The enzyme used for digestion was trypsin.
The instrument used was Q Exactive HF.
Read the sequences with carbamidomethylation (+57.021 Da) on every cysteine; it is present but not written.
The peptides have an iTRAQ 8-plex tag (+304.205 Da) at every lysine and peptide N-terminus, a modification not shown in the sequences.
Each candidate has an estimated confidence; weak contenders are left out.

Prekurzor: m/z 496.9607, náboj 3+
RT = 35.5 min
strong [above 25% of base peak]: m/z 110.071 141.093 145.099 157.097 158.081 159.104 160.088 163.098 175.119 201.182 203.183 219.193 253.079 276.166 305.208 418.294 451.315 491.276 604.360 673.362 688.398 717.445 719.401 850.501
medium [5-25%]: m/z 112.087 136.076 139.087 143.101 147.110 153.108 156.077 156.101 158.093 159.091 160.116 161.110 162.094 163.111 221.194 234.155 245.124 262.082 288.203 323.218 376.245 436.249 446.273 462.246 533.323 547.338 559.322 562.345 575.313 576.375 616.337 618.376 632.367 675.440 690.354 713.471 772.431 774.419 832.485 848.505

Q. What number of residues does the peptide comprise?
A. Residues: 12.

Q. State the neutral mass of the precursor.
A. Evaluating 3 × (m/z − 1.00728) gives 1487.860 Da.

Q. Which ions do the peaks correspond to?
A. 175.119: y_1, 491.276: b_2, 604.360: b_3, 673.362: y_7, 717.445: b_4, 772.431: y_8, 158.093: y_1-17, 112.087: imm R-17, 245.124: y_2-17, 616.337: y_6, 559.322: y_5

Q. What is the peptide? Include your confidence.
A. GEILVGGPTVSR, near certain

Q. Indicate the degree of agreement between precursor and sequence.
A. The theoretical m/z is 496.9611, which gives an error of -0.8 ppm.